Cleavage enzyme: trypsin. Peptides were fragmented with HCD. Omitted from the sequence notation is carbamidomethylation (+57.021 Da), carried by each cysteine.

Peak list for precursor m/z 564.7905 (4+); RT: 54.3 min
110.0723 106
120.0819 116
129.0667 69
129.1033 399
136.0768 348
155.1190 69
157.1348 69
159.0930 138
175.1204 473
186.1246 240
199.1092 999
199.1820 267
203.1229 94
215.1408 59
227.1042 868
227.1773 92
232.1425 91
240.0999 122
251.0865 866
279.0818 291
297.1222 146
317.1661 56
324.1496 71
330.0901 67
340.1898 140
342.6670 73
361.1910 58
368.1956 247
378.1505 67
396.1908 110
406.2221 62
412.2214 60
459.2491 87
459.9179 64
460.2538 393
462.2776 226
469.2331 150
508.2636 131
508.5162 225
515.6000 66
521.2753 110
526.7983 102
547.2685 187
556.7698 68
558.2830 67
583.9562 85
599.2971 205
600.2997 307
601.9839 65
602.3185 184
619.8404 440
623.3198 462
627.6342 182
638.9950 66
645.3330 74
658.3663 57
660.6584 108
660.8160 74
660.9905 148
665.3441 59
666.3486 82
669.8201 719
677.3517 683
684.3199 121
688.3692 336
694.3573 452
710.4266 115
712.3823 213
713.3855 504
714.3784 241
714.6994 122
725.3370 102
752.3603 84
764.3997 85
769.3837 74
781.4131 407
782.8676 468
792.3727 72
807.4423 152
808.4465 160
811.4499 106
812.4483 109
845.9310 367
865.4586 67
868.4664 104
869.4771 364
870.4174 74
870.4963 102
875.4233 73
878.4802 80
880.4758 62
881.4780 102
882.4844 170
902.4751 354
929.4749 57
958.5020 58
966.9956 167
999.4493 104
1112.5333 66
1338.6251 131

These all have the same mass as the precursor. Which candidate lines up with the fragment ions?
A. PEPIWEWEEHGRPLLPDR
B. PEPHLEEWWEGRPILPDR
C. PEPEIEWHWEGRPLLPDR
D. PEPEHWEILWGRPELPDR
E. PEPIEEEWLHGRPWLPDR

Pick C, PEPEIEWHWEGRPLLPDR. Number of matched b and y ions: 9 for A, 10 for B, 15 for C, 9 for D and 8 for E.

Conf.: 99%
Interpreted peaks: y1 (175.1204), y6 (710.4266), y8^2 (462.2776), y9^2 (526.7983), y10^2 (619.8404), y11^2 (688.3692), y11^3 (459.2491), y12^2 (781.4131), y12^3 (521.2753), y13^2 (845.9310), y14^2 (902.4751), y14^3 (601.9839), y15^2 (966.9956), y16^3 (677.3517), y16^4 (508.2636), b2 (227.1042), b14-NH3^2 (870.4174), a2 (199.1092), int. PEI (340.1898), int. EPEI (469.2331), int. PEIEWH (792.3727), H immonium (110.0723), W immonium (159.0930), y16^4 M+1 (508.5162)